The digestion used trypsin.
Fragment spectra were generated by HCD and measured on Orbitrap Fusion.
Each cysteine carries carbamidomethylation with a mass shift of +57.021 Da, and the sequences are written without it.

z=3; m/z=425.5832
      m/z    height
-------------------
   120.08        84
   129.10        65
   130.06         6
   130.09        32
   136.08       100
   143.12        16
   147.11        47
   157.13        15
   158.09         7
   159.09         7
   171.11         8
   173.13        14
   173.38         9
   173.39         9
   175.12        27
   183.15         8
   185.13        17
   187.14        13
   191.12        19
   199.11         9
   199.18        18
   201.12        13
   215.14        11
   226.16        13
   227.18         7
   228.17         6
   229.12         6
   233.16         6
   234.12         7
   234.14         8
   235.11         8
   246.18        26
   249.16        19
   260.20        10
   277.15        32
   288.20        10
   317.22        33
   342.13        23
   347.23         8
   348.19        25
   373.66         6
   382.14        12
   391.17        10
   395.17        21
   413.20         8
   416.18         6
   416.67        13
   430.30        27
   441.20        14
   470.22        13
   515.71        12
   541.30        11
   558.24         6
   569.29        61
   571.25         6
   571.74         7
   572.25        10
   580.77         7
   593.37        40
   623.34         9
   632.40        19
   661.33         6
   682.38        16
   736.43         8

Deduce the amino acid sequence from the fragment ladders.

From precursor m/z 425.5832 and charge 3+, the neutral mass comes to 1273.728 Da.

For the y series, read from the C-terminus and start from water plus a proton (19.018):
y1 147.11: +128.09 = K
y2 246.18: +99.07 = V
y3 317.22: +71.04 = A
y4 430.30: +113.08 = L/I
y5 593.37: +163.07 = Y
End of the y ladder to MH+: 681.37 = residues left unassigned

b ladder from the N-terminus, baseline proton = 1.007:
b2 226.16: +225.15 = possibly K + P (order not shown)
b4 470.22: +244.06 = possibly D + E (order not shown)
b5 569.29: +99.07 = V
b6 682.38: +113.09 = L/I

From these steps alone: <gap 225.15><gap 244.06>VLYLAVK. Leu and Ile weigh the same, so both are written L.

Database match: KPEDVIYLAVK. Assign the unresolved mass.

KP weighs 225.148, for the gap of 225.15.
ED weighs 244.070, for the gap of 244.06.
Calculated mass 1273.728 Da; observed 1273.728 Da.

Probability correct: 99%
Ions assigned:
129.10: y1-H2O
130.09: y1-NH3
136.08: imm. Y
147.11: y1
226.16: b2
228.17: y2-H2O
246.18: y2
317.22: y3
342.13: PED internal
348.19: YLA internal
430.30: y4
441.20: PEDV internal
470.22: b4
541.30: a5
569.29: b5
593.37: y5
682.38: b6